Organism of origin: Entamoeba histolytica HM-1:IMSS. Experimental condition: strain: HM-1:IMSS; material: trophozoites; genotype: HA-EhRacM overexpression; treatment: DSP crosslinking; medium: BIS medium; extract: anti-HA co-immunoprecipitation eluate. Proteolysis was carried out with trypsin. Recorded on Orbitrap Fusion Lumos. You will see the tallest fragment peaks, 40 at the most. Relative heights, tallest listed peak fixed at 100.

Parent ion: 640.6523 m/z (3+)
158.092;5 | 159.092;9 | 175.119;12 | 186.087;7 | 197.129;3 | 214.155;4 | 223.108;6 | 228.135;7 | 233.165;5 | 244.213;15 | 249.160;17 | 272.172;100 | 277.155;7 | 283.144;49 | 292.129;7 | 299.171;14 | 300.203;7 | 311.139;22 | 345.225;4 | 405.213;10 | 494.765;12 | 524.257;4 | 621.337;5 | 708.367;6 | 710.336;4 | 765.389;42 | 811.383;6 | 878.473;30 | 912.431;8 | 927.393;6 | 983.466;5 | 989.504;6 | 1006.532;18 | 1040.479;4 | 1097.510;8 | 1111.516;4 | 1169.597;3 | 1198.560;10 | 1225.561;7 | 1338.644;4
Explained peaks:
158.092: y1-NH3
159.092: W immonium
175.119: y1
186.087: int(NA)
228.135: int(IN)
272.172: y2
283.144: a2
299.171: int(INA)
311.139: b2
524.257: y4
710.336: y5
811.383: y6
912.431: y7
983.466: y8
1097.510: y9
1198.560: y10
Sequence: YFINALTNATTWHDPR (0.99)
PTMs: none; Chemical formula: C88H126N24O25; Theoretical neutral mass: 1918.9326 Da; Mass error: +1.3 ppm; Matched intensity: 54%; Backbone bonds with an ion: 10 of 15; From protein: WW domain-containing protein (EHI_188220, C4M196); Protein positions: 391-406; Protein's organism: Entamoeba histolytica; Measured neutral mass: 1918.935 Da; Stretches of unproven order: Y1-F2, I3-L6, H13-D14